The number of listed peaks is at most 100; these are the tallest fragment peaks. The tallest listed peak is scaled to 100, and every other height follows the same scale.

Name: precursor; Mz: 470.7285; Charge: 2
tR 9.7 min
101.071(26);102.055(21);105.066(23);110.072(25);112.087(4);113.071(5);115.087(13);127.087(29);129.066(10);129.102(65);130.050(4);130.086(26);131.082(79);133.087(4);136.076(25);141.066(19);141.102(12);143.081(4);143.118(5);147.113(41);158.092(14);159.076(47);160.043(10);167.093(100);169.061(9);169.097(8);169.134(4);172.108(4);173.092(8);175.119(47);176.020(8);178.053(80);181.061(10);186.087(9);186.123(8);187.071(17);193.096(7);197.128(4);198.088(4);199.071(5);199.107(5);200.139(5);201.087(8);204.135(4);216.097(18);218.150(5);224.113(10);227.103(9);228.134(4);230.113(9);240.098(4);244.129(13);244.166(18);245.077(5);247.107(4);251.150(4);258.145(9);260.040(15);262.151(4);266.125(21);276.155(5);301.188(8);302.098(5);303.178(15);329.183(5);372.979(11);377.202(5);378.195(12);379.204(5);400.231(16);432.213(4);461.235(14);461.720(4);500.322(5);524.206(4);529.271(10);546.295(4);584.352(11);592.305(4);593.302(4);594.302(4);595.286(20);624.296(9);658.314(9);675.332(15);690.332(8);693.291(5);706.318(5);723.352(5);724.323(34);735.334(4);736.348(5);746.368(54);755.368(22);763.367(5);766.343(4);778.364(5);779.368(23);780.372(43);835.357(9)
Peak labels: 175.119 -> y(1)+; 546.295 -> y(4)+; 675.332 -> y(5)+; 746.368 -> y(6)+; 266.125 -> b(2)+; 524.206 -> b(4)+; 766.343 -> b(6)+; 158.092 -> y(1)-NH3+; 167.093 -> a(1)+; 461.720 -> p-H2O++; 102.055 -> imm. E; 110.072 -> imm. H; 112.087 -> imm. R-NH3
Call: H[+57.0215]AEELER [0.60]; or GQPEEPAGR [0.15]; or [+57.0215]-HAEELER [0.05]
Neutral mass: 939.442 Da

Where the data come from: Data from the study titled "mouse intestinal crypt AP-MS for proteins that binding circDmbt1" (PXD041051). Sampled organism(s): Mus musculus. Biotin-coupled circDmbt1 or control RNA probe bound to avidin magnetic beads, incubated with intestinal crypt protein extract; bound proteins eluted, silver stained and analysed by LC-MS/MS on a Q Exactive. Sample conditions: material: intestinal crypt protein extract; treatment: circDmbt1 RNA probe pull-down; extract: biotin RNA probe pull-down eluate. Digestion enzyme: trypsin. MS2 spectra: HCD, acquired on Q Exactive.